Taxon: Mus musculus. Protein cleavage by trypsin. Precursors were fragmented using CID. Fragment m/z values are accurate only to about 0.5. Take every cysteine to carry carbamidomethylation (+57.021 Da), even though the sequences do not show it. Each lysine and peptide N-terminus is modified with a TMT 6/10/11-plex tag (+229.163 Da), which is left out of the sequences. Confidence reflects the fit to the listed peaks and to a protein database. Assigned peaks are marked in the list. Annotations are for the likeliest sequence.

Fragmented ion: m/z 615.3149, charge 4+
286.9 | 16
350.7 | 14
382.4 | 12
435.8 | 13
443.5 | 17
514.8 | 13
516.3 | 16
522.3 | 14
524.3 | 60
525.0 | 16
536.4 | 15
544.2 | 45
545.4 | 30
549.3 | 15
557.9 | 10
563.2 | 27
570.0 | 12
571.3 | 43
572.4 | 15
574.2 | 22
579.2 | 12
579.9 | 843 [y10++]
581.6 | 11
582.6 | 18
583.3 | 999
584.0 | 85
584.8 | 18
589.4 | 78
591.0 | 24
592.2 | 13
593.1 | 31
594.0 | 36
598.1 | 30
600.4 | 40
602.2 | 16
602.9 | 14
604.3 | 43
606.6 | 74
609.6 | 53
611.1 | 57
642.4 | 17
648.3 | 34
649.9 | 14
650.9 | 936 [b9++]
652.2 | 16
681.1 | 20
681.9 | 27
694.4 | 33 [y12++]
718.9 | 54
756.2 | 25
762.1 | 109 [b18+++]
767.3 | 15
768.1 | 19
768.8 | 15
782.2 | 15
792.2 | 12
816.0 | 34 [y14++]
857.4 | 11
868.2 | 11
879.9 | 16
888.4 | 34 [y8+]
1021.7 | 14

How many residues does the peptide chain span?
It contains 19 residues.

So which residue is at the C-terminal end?
R, that is, arginine.

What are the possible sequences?
RGEQQGWNDNRGTDVVLER
Est. probability: 99%
Not ruled out: -

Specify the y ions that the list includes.
y8, y10, y12 and y14.

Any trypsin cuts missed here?
It contains 2, located after R1 and R11.